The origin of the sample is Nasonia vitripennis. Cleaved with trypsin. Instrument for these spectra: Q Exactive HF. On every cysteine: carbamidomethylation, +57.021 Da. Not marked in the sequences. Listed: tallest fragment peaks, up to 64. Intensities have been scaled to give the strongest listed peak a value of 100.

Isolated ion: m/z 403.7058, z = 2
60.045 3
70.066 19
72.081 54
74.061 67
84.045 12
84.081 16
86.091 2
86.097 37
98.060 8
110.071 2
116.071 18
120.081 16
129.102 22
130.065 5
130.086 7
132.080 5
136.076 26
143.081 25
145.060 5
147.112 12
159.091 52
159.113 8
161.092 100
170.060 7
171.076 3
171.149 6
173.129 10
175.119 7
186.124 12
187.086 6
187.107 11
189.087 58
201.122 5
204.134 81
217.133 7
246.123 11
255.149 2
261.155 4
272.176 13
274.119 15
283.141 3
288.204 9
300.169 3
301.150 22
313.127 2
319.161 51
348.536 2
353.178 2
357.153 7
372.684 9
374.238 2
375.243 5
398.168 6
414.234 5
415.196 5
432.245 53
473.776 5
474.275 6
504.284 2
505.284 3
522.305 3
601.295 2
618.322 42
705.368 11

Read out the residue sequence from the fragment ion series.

The precursor ion (m/z 403.7058, charge 2+) has a neutral mass of 805.397 Da.

y-ion ladder, read starting at the C-terminus, from H2O plus a proton (19.018):
y1 147.112: +128.094 = K
y2 204.134: +57.022 = G
y3 319.161: +115.027 = D
y4 432.245: +113.084 = L/I
y5 618.322: +186.077 = W
From the last y ion up to MH+: 188.08 = tentatively S + T, order unknown

Sequence with mass gaps: [188.08 Da]WLDGK. Each L may be isoleucine.

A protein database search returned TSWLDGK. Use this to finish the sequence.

188.08 = TS (calculated 188.080)
Total: 805.397 Da calculated, 805.397 Da from the precursor.

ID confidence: confident, 99%
Annotated peaks: 60.045: imm. S, 74.061: a(1), 84.081: imm. K-17, 86.097: imm. L/I, 129.102: y(1)-18, 130.086: y(1)-17, 147.112: y(1), 159.091: imm. W, 161.092: a(2), 171.076: b(2)-18, 186.124: y(2)-18, 187.107: y(2)-17, 189.087: b(2), 204.134: y(2), 246.123: int. SW-28, 272.176: int. WL-28, 274.119: int. SW, 300.169: int. WL, 301.150: y(3)-18, 319.161: y(3), 353.178: y(6)(2+), 357.153: b(3)-18, 414.234: y(4)-18, 415.196: int. WLD, 432.245: y(4), 601.295: y(5)-17, 618.322: y(5)